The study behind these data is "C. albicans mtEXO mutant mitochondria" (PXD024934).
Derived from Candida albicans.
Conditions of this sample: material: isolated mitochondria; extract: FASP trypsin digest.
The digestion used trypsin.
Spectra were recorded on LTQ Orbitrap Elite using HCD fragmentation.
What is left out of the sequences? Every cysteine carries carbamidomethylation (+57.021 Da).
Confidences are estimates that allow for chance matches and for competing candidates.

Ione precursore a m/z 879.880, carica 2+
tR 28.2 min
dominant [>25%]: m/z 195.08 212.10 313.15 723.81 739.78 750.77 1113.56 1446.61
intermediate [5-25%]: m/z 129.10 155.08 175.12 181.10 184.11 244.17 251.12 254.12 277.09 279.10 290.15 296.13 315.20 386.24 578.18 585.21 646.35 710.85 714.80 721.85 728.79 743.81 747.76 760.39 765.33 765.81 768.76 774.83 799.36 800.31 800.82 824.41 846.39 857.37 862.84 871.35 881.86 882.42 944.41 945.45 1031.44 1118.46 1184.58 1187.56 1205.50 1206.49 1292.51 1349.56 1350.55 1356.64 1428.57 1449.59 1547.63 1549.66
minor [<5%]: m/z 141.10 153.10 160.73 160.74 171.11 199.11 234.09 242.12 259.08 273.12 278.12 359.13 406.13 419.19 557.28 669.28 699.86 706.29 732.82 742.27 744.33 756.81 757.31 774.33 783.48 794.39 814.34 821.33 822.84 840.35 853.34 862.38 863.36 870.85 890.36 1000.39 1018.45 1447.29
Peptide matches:
1. NPTPGSSSSSSTSYEDR - 99%
PTMs: none | Molecular formula: C69H107N21O33 | Share of listed intensity explained: 54% | Bonds covered: 13 of 16 | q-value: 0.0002 | Taxon: Candida albicans | Measured neutral mass: 1757.745 Da | Order taken from the database: N1-P2, S11-T12, S13-Y14
Peak annotations:
1446.61,y14
212.10,b2
195.08,b2-NH3
723.81,y14^2
313.15,b3
871.35,prec-NH3^2
296.13,b3-NH3
175.12,y1
765.81,y15-NH3^2
1349.56,y13
1205.50,y11
1031.44,y9
1118.46,y10
765.33,y15-H2O^2
290.15,y2
1292.51,y12
1547.63,y15
774.83,y15^2 iso1
714.80,y14-H2O^2
857.37,y7
181.10,PT-H2O internal
184.11,a2
155.08,PG internal
944.41,y8
1428.57,y14-H2O
171.11,PT-CO internal
199.11,PT internal
774.33,y15^2
242.12,PGS internal
669.28,y5
814.34,y16-NH3^2
419.19,y3
273.12,y2-NH3
840.35,y7-NH3